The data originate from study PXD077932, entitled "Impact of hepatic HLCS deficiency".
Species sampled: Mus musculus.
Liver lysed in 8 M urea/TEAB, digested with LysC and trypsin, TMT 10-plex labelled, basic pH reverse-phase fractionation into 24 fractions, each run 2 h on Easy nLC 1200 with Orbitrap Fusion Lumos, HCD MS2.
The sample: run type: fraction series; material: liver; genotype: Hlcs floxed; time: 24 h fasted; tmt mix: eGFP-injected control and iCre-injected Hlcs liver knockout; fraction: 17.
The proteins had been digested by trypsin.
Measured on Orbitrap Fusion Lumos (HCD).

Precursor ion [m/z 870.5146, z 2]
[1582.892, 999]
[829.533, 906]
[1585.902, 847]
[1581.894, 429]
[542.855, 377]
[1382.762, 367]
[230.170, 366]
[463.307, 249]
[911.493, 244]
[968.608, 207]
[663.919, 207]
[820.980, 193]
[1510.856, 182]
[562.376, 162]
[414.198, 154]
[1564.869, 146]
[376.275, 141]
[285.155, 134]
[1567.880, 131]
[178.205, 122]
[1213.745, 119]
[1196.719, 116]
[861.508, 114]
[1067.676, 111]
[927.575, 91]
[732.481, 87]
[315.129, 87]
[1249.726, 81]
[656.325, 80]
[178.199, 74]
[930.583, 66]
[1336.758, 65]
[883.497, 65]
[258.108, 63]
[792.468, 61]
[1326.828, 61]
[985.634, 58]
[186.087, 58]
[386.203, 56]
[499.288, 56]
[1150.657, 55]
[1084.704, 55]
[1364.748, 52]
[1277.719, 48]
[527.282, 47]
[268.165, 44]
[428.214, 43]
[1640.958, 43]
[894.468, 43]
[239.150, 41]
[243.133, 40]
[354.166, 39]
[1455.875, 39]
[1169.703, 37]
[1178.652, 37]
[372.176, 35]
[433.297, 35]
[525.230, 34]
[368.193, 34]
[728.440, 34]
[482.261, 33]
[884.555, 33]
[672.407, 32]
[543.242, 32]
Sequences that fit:
1. VGQEIEVRPGIVSK(tmt) (0.99)
Molecular formula: C74[13C]4H135N20[15N]O23
Calculated mass: 1739.0144 Da
Precursor mass error: +0.1 ppm
Intensity explained: 59%
Precursor neutral mass: 1739.015 Da
Peak annotations:
[1582.892, 999] none
[829.533, 906] y6
[1585.902, 847] none
[1581.894, 429] none
[542.855, 377] y8++
[1382.762, 367] none
[230.170, 366] tag ion
[463.307, 249] y2
[911.493, 244] b8
[968.608, 207] y7-NH3
[663.919, 207] y10++
[820.980, 193] y13++
[1510.856, 182] none
[562.376, 162] y3
[414.198, 154] b4
[1564.869, 146] none
[376.275, 141] y1
[285.155, 134] b3
[1567.880, 131] none
[178.205, 122] none
[1213.745, 119] y9
[1196.719, 116] y9-NH3
[861.508, 114] parent-H2O++
[1067.676, 111] y8-NH3
[927.575, 91] none
[732.481, 87] y5
[315.129, 87] internal-GQE
[1249.726, 81] a12
[656.325, 80] b6
[178.199, 74] none
[930.583, 66] none
[1336.758, 65] a13
[883.497, 65] a8
[258.108, 63] internal-QE
[792.468, 61] y12++
[1326.828, 61] y10
[985.634, 58] y7
[186.087, 58] internal-GQ
[386.203, 56] a4
[499.288, 56] a5
[1150.657, 55] a11
[1084.704, 55] y8
[1364.748, 52] b13
[1277.719, 48] b12
[527.282, 47] b5
[268.165, 44] internal-PGI
[428.214, 43] internal-GQEI
[1640.958, 43] y13
[894.468, 43] b8-NH3
[239.150, 41] none
[243.133, 40] internal-EI
[354.166, 39] internal-EIE-H2O
[1455.875, 39] y11
[1169.703, 37] none
[1178.652, 37] b11
[372.176, 35] internal-EIE
[433.297, 35] none
[525.230, 34] none
[368.193, 34] none
[728.440, 34] y11++
[482.261, 33] none
[884.555, 33] none
[672.407, 32] none
[543.242, 32] none